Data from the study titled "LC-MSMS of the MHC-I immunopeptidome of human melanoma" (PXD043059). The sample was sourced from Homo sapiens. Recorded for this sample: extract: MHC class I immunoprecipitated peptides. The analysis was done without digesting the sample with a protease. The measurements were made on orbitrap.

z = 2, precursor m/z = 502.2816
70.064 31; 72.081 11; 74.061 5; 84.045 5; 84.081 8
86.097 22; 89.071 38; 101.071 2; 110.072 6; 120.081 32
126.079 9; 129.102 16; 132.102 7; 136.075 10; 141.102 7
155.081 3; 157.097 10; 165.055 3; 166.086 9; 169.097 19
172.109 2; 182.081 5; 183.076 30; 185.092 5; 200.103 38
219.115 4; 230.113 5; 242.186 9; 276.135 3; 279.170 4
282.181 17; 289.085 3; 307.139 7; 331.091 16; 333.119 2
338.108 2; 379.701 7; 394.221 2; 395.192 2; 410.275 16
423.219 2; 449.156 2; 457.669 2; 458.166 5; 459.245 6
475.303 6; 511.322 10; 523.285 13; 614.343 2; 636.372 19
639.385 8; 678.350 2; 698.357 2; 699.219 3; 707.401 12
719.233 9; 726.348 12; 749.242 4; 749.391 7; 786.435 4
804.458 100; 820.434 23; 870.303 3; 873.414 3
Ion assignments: 166.086 (y1 +F); 395.192 (y3 +TQ); 523.285 (y4 +K); 636.372 (y5 +L); 707.401 (y6 +A); 804.458 (y7 +P); 200.103 (b2 +AQ); 276.135 (y2-H2O); 394.221 (y7-NH3 2+); 183.076 (b2-NH3); 172.109 (a2); 141.102 (PA-CO internal); 169.097 (PA internal); 230.113 (TQ internal); 242.186 (LK internal); 282.181 (PAL internal); 410.275 (PALK internal); 511.322 (PALKT internal); 639.385 (PALKTQ internal); 70.064 (immonium P); 74.061 (immonium T); 84.045 (immonium Q-NH3); 84.081 (immonium K-NH3); 86.097 (immonium L/I); 101.071 (immonium Q); 120.081 (immonium F)
Sequences that fit:
* AQPALKTQF	99%
Modified residues: none; Chemical formula: C46H74N12O13; Calculated mass: 1002.5498 Da; Share of listed intensity explained: 62%; Bond coverage: 6 of 8; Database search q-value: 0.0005; Precursor neutral mass: 1002.549 Da
Another precursor seems to contribute: SPAARDQFL (2+, m/z 502.76): 132.102 (y1); 185.092 (b2); 279.170 (y2); 678.350 (y5); 726.348 (b7); 749.391 (y6); 820.434 (y7); 873.414 (b8)